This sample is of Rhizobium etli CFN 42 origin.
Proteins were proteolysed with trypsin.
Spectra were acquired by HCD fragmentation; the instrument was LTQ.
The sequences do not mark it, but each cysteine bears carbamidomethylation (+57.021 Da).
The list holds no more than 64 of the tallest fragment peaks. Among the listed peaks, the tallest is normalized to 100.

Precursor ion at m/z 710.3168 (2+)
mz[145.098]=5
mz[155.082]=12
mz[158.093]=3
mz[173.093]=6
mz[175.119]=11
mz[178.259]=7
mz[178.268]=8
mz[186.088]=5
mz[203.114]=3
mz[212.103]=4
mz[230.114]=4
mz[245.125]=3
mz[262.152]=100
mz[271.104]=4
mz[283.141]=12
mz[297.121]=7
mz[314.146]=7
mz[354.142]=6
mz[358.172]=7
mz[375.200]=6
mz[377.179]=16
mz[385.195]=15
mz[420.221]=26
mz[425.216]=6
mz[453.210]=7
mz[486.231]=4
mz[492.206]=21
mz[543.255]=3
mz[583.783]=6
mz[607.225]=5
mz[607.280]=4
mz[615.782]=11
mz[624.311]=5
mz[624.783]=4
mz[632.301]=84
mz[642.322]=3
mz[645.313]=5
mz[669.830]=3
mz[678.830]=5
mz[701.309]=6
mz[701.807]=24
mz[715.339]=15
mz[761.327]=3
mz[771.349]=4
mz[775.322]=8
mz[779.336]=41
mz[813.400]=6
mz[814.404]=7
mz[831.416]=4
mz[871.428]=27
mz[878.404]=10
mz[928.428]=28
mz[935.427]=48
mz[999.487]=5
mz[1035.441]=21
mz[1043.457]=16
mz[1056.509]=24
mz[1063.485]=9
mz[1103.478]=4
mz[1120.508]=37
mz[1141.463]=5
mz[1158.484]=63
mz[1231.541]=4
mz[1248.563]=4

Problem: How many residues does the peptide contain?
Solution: Residue count: 12.

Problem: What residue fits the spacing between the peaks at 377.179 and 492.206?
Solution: With a residue mass of 115.027, aspartate (D) matches the gap of 115.027.

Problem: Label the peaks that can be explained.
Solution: y1-NH3+ at 158.093, y1+ at 175.119, y2-NH3+ at 245.125, y2+ at 262.152, y3+ at 377.179, b3+ at 385.195, y4+ at 492.206, b5+ at 645.313, precursor-H2O++ at 701.309, precursor-NH3++ at 701.807, y7+ at 775.322, b7+ at 813.400, b8+ at 928.428, y9+ at 1035.441, b9+ at 1043.457, b10-NH3+ at 1141.463, b10+ at 1158.484

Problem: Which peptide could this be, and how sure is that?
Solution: NNRPYPAN[Deamidated]DDSR [0.99]

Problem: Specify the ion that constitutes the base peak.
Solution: The identity of the m/z 262.152 peak is y2+: the last 2 residues (SR), charge 1+.

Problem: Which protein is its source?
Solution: DEAD-box ATP-dependent RNA helicase RhpA (rhlE1, Q2K7Z1), residues 483 to 494.

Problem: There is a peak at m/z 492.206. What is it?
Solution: m/z 492.206 is labelled y4+, which refers to the last 4 residues (DDSR), charge 1+.

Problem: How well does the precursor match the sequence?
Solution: The theoretical m/z is 710.3160, which gives an error of +1.1 ppm.